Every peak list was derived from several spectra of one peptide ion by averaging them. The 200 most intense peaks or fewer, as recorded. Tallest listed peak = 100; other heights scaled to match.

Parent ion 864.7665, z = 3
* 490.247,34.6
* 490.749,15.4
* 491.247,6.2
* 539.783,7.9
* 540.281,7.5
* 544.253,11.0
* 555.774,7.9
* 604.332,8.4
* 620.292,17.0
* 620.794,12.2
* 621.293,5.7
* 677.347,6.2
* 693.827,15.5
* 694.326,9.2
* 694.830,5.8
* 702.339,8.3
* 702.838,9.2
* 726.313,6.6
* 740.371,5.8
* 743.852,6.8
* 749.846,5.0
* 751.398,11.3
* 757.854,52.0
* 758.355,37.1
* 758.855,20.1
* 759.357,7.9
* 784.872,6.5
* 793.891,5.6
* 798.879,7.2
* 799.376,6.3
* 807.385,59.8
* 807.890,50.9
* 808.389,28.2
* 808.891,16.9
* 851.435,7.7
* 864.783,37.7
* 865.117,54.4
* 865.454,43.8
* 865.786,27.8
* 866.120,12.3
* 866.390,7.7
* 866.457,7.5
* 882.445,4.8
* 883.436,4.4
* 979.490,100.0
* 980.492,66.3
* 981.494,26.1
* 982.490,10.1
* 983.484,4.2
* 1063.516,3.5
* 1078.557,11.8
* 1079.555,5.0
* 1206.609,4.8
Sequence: SWNRPPIQMEFQVPMFTASGLR
Confidence: confident, 99%
Mods: none
Calculated mass: 2591.2777 Da
Intensity explained: 74%
Backbone bonds with an ion: 11 of 21
Order taken from the database: S1-R4, P5-I7, T17-R22
Peak identities:
490.247  b8^2+
490.749  b8^2+ isotope
491.247  b8^2+ 2nd isotope
539.783  y10^2+
540.281  y10^2+ isotope
544.253  b4
555.774  b9^2+
604.332  y6
620.292  b10^2+
620.794  b10^2+ isotope
621.293  b10^2+ 2nd isotope
677.347  y12^2+
693.827  b11^2+
694.326  b11^2+ isotope
694.830  b11^2+ 2nd isotope
751.398  y7
757.854  b12^2+
758.355  b12^2+ isotope
758.855  b12^2+ 2nd isotope
759.357  b12^2+ 3rd isotope
798.879  b13-17^2+
799.376  b13-17^2+ isotope
807.385  b13^2+
807.890  b13^2+ isotope
808.389  b13^2+ 2nd isotope
808.891  b13^2+ 3rd isotope
851.435  b7
882.445  y8
883.436  y8 isotope
979.490  b8
980.492  b8 isotope
981.494  b8 2nd isotope
982.490  b8 3rd isotope
1078.557  y10
1079.555  y10 isotope
1206.609  y11

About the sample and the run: The sample originates from Zea mays. Peptide fragmentation: CID.